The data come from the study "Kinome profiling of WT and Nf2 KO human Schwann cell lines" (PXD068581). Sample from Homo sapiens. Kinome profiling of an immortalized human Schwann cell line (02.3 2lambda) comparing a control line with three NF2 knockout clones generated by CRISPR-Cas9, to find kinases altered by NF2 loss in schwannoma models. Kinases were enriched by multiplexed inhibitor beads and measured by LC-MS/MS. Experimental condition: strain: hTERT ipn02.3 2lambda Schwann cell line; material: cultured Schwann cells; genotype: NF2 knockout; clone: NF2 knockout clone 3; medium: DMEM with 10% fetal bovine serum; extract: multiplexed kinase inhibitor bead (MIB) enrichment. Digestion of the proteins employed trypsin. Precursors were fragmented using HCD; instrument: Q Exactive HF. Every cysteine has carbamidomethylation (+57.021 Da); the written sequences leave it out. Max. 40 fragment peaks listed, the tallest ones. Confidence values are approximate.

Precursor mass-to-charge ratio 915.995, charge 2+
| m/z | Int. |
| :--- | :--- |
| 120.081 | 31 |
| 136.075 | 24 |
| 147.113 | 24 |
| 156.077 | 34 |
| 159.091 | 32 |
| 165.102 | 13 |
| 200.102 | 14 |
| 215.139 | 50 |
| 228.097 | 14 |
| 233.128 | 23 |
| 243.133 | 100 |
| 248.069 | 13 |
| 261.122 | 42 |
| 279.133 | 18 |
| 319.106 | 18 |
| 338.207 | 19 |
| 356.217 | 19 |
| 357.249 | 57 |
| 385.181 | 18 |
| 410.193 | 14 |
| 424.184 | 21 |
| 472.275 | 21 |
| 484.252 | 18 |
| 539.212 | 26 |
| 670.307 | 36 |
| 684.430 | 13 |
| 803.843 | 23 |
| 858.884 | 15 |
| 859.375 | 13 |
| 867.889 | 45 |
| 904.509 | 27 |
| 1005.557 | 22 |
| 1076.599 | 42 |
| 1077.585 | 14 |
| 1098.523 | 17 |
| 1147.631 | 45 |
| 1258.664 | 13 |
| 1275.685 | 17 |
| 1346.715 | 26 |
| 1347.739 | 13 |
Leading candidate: ELLEAQAATGYVIDPIK
Certainty: almost certain
Modified residues: none | Formula: C83H135N19O27 | Bond coverage: 12 of 16 | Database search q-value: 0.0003 | From protein: Plectin (PLEC, Q15149) | Protein positions: 4102-4118 | Observed mass: 1829.975 Da | Cleavage: one end was not made by the enzyme | Order not shown by the fragments: E1-L2, G10-Y11, V12-I13, P15-I16
Explained peaks: 243.133: b2 | 357.249: y3 | 215.139: a2 | 1147.631: y11 | 1076.599: y10 | 904.509: y8 | 1346.715: y13 | 136.075: immonium Y | 147.113: y1 | 1005.557: y9 | 472.275: y4 | 338.207: b3-H2O | 356.217: b3 | 1275.685: y12 | 200.102: internal AQ | 1258.664: y12-NH3 | 684.430: y6